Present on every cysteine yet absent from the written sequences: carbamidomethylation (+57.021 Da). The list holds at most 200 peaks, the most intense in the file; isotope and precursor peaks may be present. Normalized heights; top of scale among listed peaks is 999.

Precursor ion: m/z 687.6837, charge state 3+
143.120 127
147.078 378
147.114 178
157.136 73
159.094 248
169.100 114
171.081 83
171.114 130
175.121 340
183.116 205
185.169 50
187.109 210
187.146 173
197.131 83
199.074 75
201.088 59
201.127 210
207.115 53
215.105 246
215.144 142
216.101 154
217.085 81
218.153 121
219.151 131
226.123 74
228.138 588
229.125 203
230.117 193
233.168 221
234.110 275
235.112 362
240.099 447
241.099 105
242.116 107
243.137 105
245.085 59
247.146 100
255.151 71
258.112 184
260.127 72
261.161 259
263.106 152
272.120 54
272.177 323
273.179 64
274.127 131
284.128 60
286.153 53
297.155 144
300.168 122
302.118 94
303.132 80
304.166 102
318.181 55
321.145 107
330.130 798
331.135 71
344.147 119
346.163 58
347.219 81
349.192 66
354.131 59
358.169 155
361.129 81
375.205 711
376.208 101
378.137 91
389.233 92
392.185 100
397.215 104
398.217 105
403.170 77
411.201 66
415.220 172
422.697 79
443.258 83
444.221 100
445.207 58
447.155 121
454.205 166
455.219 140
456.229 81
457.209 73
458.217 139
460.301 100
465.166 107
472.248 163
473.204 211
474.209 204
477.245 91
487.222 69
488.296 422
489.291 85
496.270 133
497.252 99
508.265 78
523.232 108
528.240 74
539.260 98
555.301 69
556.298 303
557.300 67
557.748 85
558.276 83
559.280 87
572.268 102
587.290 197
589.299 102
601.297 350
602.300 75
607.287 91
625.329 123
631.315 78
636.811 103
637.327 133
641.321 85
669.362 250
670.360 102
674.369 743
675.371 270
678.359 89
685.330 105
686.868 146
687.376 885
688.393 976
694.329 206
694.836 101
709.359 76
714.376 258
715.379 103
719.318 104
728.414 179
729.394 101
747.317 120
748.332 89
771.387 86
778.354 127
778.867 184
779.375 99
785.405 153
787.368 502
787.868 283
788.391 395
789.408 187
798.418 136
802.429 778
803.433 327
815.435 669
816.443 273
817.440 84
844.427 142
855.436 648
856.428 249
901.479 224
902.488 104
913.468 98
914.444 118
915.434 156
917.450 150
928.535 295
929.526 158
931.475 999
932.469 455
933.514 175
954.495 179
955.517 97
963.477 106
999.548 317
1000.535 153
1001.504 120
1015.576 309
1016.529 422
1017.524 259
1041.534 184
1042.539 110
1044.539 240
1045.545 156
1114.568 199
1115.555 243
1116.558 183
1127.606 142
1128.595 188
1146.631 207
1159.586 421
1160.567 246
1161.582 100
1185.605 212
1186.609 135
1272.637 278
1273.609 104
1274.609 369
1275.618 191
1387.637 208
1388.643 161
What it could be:
* GAVFLWDSGSSVGEITGHNK | almost certain
Chemical formula: C91H137N25O30 | Calculated mass: 2059.9963 Da | Precursor error: +16.0 ppm | Backbone bonds with an ion: 15 of 19 | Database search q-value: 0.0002 | Source protein: WD repeat-containing protein 1 (WDR1, O75083) | Precursor neutral mass: 2060.029 Da
Interpreted peaks: y1 147.114, immonium W 159.094, b3 228.138, y2 261.161, internal AVF 318.181, b4 375.205, b4 isotope 376.208, y3 398.217, b5 488.296, y5-17 539.260, y5 556.298, y5 isotope 557.300, y13^2+ 636.811, y6 669.362, y6 isotope 670.360, b6 674.369, b6 isotope 675.371, y14-18^2+ 685.330, y14^2+ 694.329, y14^2+ isotope 694.836, b7-18 771.387, y15-18^2+ 778.354, y15-17^2+ 778.867, y15-17^2+ isotope 779.375, y15^2+ 787.368, y15^2+ isotope 787.868, b7 789.408, y7 798.418, y8 855.436, b9-18 915.434, y17^2+ 917.450, y9 954.495, y10 1041.534, y10 isotope 1042.539, y12 1185.605, y12 isotope 1186.609, y13 1272.637, y14 1387.637, y14 isotope 1388.643

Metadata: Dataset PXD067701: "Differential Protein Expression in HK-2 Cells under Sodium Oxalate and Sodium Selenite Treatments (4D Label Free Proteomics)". The biological material was derived from Homo sapiens. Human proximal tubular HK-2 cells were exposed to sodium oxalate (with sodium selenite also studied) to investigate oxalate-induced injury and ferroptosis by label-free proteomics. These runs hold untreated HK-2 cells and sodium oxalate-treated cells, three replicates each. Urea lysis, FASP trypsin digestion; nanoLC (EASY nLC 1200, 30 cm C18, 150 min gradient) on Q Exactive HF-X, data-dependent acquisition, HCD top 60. Proteolytic enzyme: trypsin. The experiment used HCD for fragmentation.